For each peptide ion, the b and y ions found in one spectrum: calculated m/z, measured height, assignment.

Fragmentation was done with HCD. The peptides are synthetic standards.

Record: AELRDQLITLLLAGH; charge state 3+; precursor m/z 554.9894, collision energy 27
m/z:724.44 h:100 ion:y7
m/z:826.44 h:100 ion:b7
m/z:510.30 h:97 ion:y5
m/z:397.22 h:80 ion:y4
m/z:284.14 h:51 ion:y3
m/z:520.79 h:45 ion:b9++
m/z:213.10 h:42 ion:y2
m/z:623.39 h:40 ion:y6
m/z:713.36 h:32 ion:b6
m/z:156.08 h:31 ion:y1
m/z:413.72 h:31 ion:b7++
m/z:939.53 h:27 ion:b8
m/z:1040.57 h:17 ion:b9
m/z:357.18 h:13 ion:b6++
m/z:470.27 h:13 ion:b4
m/z:731.94 h:13 ion:y13++
m/z:837.52 h:13 ion:y8
m/z:201.09 h:9 ion:b2
m/z:362.72 h:9 ion:y7++
m/z:577.33 h:9 ion:b10++
m/z:1153.66 h:9 ion:b10
m/z:312.20 h:6 ion:y6++
m/z:633.87 h:5 ion:b11++
m/z:255.66 h:4 ion:y5++
m/z:419.26 h:3 ion:y8++
m/z:585.30 h:2 ion:b5
m/z:675.40 h:2 ion:y12++
m/z:1266.74 h:2 ion:b11
m/z:796.46 h:1 ion:y14++

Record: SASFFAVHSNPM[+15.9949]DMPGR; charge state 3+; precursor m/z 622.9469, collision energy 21
m/z:854.88 h:100 ion:y15++
m/z:737.83 h:82 ion:y13++
m/z:410.18 h:58 ion:y7++
m/z:664.30 h:36 ion:y12++
m/z:811.37 h:34 ion:y14++
m/z:159.08 h:28 ion:b2
m/z:1048.48 h:13 ion:b10
m/z:628.78 h:12 ion:y11++
m/z:246.11 h:11 ion:b3
m/z:579.24 h:11 ion:y10++
m/z:460.23 h:8 ion:y4
m/z:575.26 h:8 ion:y5
m/z:819.35 h:8 ion:y7
m/z:329.19 h:7 ion:y3
m/z:890.40 h:7 ion:y16++
m/z:393.18 h:3 ion:b4
m/z:540.25 h:3 ion:b5
m/z:846.86 h:3 ion:b16++
m/z:524.75 h:2 ion:b10++
m/z:573.27 h:2 ion:b11++
m/z:704.30 h:2 ion:b13++
m/z:1157.48 h:2 ion:y10
m/z:646.79 h:1 ion:b12++
m/z:722.30 h:1 ion:y6
m/z:933.39 h:1 ion:y8

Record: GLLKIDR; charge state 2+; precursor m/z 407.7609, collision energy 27
m/z:531.32 h:100 ion:y4
m/z:644.41 h:74 ion:y5
m/z:403.23 h:70 ion:y3
m/z:322.71 h:58 ion:y5++
m/z:171.11 h:25 ion:b2
m/z:175.12 h:25 ion:y1
m/z:266.17 h:15 ion:y4++
m/z:379.25 h:11 ion:y6++
m/z:290.15 h:10 ion:y2
m/z:284.20 h:7 ion:b3
m/z:640.40 h:4 ion:b6
m/z:525.38 h:3 ion:b5

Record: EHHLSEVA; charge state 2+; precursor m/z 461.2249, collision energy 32
m/z:733.33 h:100 ion:b6
m/z:404.17 h:83 ion:b3
m/z:517.25 h:55 ion:b4
m/z:189.12 h:37 ion:y2
m/z:367.17 h:37 ion:b6++
m/z:604.28 h:37 ion:b5
m/z:267.11 h:23 ion:b2
m/z:302.65 h:20 ion:b5++
m/z:416.70 h:7 ion:b7++
m/z:832.39 h:6 ion:b7
m/z:259.13 h:4 ion:b4++

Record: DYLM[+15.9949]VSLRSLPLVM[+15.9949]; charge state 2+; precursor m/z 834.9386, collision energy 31
m/z:475.26 h:100 ion:y4
m/z:1194.62 h:74 ion:b10
m/z:265.12 h:64 ion:y2
m/z:166.05 h:59 ion:y1
m/z:1130.66 h:31 ion:y10
m/z:1031.59 h:25 ion:y9
m/z:1404.76 h:23 ion:b12
m/z:279.10 h:20 ion:b2
m/z:539.22 h:16 ion:b4
m/z:392.18 h:15 ion:b3
m/z:1503.82 h:14 ion:b13
m/z:1081.53 h:10 ion:b9
m/z:541.27 h:8 ion:b9++
m/z:1277.70 h:8 ion:y11
m/z:646.34 h:7 ion:b11++
m/z:831.48 h:7 ion:y7
m/z:944.56 h:6 ion:y8
m/z:497.75 h:5 ion:b8++
m/z:994.50 h:5 ion:b8
m/z:588.34 h:4 ion:y5
m/z:638.29 h:4 ion:b5
m/z:378.21 h:3 ion:y3
m/z:597.81 h:2 ion:b10++

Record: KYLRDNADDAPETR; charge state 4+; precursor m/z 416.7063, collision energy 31
m/z:502.26 h:100 ion:y4
m/z:546.26 h:84 ion:b9++
m/z:251.63 h:78 ion:y4++
m/z:405.21 h:58 ion:y3
m/z:276.17 h:53 ion:y2
m/z:488.75 h:35 ion:b8++
m/z:175.12 h:25 ion:y1
m/z:431.23 h:15 ion:b7++
m/z:581.78 h:12 ion:b10++
m/z:395.71 h:8 ion:b6++
m/z:573.30 h:4 ion:y5
m/z:676.38 h:4 ion:b5
m/z:1091.51 h:4 ion:b9
m/z:292.17 h:3 ion:b2
m/z:976.48 h:2 ion:b8
m/z:287.15 h:1 ion:y5++
m/z:790.42 h:1 ion:b6
m/z:861.46 h:1 ion:b7

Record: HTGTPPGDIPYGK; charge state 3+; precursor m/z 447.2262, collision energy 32
m/z:464.25 h:100 ion:y4
m/z:397.18 h:93 ion:b4
m/z:204.13 h:36 ion:y2
m/z:239.11 h:23 ion:b2
m/z:846.44 h:21 ion:y8
m/z:749.38 h:18 ion:y7
m/z:763.34 h:18 ion:b8
m/z:367.20 h:15 ion:y3
m/z:577.33 h:11 ion:y5
m/z:232.63 h:7 ion:y4++
m/z:147.11 h:6 ion:y1
m/z:296.14 h:6 ion:b3
m/z:423.72 h:6 ion:y8++
m/z:692.36 h:5 ion:y6
m/z:472.25 h:4 ion:y9++
m/z:494.24 h:4 ion:b5
m/z:247.62 h:3 ion:b5++
m/z:648.31 h:2 ion:b7

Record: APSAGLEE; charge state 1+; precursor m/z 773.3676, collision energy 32
m/z:497.27 h:100 ion:b6
m/z:702.33 h:86 ion:y7
m/z:327.17 h:84 ion:b4
m/z:626.31 h:79 ion:b7
m/z:384.19 h:78 ion:b5
m/z:256.13 h:56 ion:b3
m/z:169.10 h:47 ion:b2
m/z:277.10 h:34 ion:y2

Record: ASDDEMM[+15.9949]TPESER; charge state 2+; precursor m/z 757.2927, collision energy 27
m/z:617.29 h:100 ion:y5
m/z:718.34 h:61 ion:y6
m/z:865.37 h:56 ion:y7
m/z:996.41 h:44 ion:y8
m/z:1125.46 h:17 ion:y9
m/z:159.08 h:15 ion:b2
m/z:1240.48 h:15 ion:y10
m/z:391.19 h:14 ion:y3
m/z:518.17 h:13 ion:b5
m/z:274.10 h:11 ion:b3
m/z:389.13 h:11 ion:b4
m/z:1355.51 h:10 ion:y11
m/z:175.12 h:9 ion:y1
m/z:649.21 h:9 ion:b6
m/z:897.30 h:6 ion:b8
m/z:304.16 h:5 ion:y2
m/z:678.26 h:5 ion:y11++
m/z:620.74 h:4 ion:y10++

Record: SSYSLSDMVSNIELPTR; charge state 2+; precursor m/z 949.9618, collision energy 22
m/z:373.22 h:100 ion:y3
m/z:929.51 h:59 ion:y8
m/z:486.30 h:30 ion:y4
m/z:615.35 h:27 ion:y5
m/z:1361.67 h:24 ion:y12
m/z:1028.57 h:21 ion:y9
m/z:970.42 h:18 ion:b9
m/z:1526.70 h:15 ion:b14
m/z:842.47 h:13 ion:y7
m/z:1284.58 h:13 ion:b12
m/z:1274.64 h:11 ion:y11
m/z:1413.62 h:11 ion:b13
m/z:728.43 h:10 ion:y6
m/z:871.35 h:9 ion:b8
m/z:1159.61 h:9 ion:y10
m/z:538.25 h:7 ion:b5
m/z:740.31 h:7 ion:b7
m/z:862.93 h:6 ion:y15++
m/z:425.17 h:5 ion:b4
m/z:625.28 h:5 ion:b6
m/z:1057.45 h:5 ion:b10
m/z:175.12 h:3 ion:y1
m/z:1171.49 h:3 ion:b11
m/z:1474.76 h:3 ion:y13
m/z:276.17 h:2 ion:y2
m/z:781.40 h:2 ion:y14++

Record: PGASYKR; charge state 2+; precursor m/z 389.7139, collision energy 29
m/z:681.37 h:100 ion:y6
m/z:624.35 h:24 ion:y5
m/z:155.08 h:19 ion:b2
m/z:175.12 h:19 ion:y1
m/z:553.31 h:18 ion:y4
m/z:341.19 h:10 ion:y6++
m/z:226.12 h:8 ion:b3
m/z:466.28 h:6 ion:y3
m/z:312.68 h:4 ion:y5++
m/z:303.21 h:3 ion:y2
m/z:277.16 h:2 ion:y4++
m/z:313.15 h:2 ion:b4
m/z:604.31 h:1 ion:b6

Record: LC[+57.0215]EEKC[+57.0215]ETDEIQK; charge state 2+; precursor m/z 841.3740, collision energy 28
m/z:784.83 h:100 ion:y12++
m/z:1022.45 h:81 ion:y8
m/z:274.12 h:69 ion:b2
m/z:275.17 h:61 ion:y2
m/z:1294.49 h:54 ion:b10
m/z:1408.63 h:54 ion:y11
m/z:517.30 h:46 ion:y4
m/z:1150.54 h:46 ion:y9
m/z:1407.58 h:44 ion:b11
m/z:647.75 h:41 ion:b10++
m/z:403.16 h:39 ion:b3
m/z:532.21 h:38 ion:b4
m/z:147.11 h:37 ion:y1
m/z:1165.45 h:36 ion:b9
m/z:1279.58 h:33 ion:y10
m/z:704.82 h:32 ion:y11++
m/z:388.26 h:31 ion:y3
m/z:862.42 h:28 ion:y7
m/z:733.37 h:24 ion:y6
m/z:583.23 h:19 ion:b9++
m/z:949.38 h:19 ion:b7
m/z:820.33 h:18 ion:b6
m/z:632.33 h:15 ion:y5
m/z:660.30 h:13 ion:b5
m/z:575.77 h:12 ion:y9++
m/z:1535.64 h:12 ion:b12
m/z:1050.42 h:10 ion:b8
m/z:640.30 h:9 ion:y10++
m/z:768.32 h:9 ion:b12++
m/z:704.29 h:8 ion:b11++
m/z:1568.66 h:1 ion:y12